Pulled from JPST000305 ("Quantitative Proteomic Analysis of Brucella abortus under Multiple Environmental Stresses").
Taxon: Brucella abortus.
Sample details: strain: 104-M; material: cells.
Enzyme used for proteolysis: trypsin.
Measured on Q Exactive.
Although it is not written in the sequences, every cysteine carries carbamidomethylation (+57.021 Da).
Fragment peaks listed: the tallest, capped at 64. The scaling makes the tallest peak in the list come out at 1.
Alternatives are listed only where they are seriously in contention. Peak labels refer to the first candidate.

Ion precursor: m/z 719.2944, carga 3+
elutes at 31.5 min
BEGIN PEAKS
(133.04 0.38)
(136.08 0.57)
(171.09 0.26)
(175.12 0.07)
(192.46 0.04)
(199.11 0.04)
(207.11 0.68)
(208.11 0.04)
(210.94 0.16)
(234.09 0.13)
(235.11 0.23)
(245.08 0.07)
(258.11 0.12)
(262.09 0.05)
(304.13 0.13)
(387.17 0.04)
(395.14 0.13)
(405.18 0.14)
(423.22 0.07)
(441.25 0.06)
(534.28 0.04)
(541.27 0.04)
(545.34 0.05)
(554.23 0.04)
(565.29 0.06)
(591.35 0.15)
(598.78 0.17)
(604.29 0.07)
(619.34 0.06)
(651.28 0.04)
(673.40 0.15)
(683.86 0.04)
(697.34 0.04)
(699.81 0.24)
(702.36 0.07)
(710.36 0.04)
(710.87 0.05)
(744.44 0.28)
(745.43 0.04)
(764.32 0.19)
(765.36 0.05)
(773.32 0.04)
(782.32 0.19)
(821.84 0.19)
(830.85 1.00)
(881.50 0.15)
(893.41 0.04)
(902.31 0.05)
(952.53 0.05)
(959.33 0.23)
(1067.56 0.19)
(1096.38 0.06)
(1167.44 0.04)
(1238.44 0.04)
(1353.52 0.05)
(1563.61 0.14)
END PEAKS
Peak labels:
y9: 902.31
y10 +G: 959.33
y11 +H: 1096.38
y12 +A: 1167.44
y14 +DA: 1353.52
y16 +PL: 1563.61
y16^2: 782.32
y17^2 +P: 830.85
b2 +AY: 235.11
b3 +C: 395.14
y2-H2O: 245.08
y16-H2O^2: 773.32
y17-H2O^2: 821.84
a2: 207.11
int. TP: 199.11
int. CT-CO: 234.09
int. CT: 262.09
int. PPLD: 423.22
Imm-C(cam): 133.04
Imm-Y: 136.08
Possible peptides:
1. AYCTPPLDAAHGGAGHDSDED 90%
Calculated monoisotopic mass: 2154.8549 Da
Precursor error: +3.0 ppm
Share of listed intensity explained: 56%
Bonds covered: 9 of 20
Protein match: Acyl-[acyl-carrier-protein]--UDP-N-acetylglucosamine O-acyltransferase (lpxA, P0C110)
Observed mass: 2154.861 Da
Residues the ladder does not order: A1-Y2, P6-L7, D8-A9, G13-D21
Likely interfering peptide: AEGLDAHAQSVAIR/2 at m/z 719.38, with y1 175.12, b3 258.11, y5 545.34, y6 673.40, y7 744.44, b8 765.36, y8 881.50, b9 893.41, y9 952.53, y10 1067.56